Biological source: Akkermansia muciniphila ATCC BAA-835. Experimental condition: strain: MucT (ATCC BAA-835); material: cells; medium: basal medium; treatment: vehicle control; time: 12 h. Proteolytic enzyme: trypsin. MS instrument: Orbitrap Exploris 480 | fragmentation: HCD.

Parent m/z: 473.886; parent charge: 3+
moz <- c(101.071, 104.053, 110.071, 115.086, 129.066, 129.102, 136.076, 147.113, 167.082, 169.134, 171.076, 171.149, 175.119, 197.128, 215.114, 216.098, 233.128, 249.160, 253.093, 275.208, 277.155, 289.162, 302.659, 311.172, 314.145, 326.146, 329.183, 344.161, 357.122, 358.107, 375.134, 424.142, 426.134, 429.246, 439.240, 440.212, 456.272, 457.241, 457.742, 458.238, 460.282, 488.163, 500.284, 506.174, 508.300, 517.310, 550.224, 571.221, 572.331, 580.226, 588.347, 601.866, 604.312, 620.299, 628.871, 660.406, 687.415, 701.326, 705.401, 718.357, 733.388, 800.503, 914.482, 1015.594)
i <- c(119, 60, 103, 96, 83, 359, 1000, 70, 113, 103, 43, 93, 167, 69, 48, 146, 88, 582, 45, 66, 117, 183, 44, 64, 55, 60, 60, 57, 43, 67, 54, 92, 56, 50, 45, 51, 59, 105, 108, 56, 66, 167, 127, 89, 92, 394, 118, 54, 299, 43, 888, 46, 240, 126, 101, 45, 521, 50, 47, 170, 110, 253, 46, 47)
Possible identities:
1. QMDMPVNPCKEK, probability 0.90
Calculated mass: 1418.6356 Da
Intensity explained: 19%
Bonds covered: 5 of 11
From protein: Large ribosomal subunit assembly factor BipA (bipA, B2UQ24)
Taxon: Akkermansia muciniphila
Neutral mass: 1418.636 Da
Order not shown by the fragments: Q1-D3, P5-V6, P8-E11
Marked peaks: a_1 at 101.071; imm(M) at 104.053; y_1-18 at 129.102; y_1 at 147.113; y_5(2+) at 302.659; b_3-18 at 357.122; b_3-17 at 358.107; b_3 at 375.134; y_8(2+) at 457.742; b_4-18 at 488.163; b_4 at 506.174; y_5 at 604.312; y_6-17 at 701.326; y_6 at 718.357; y_8 at 914.482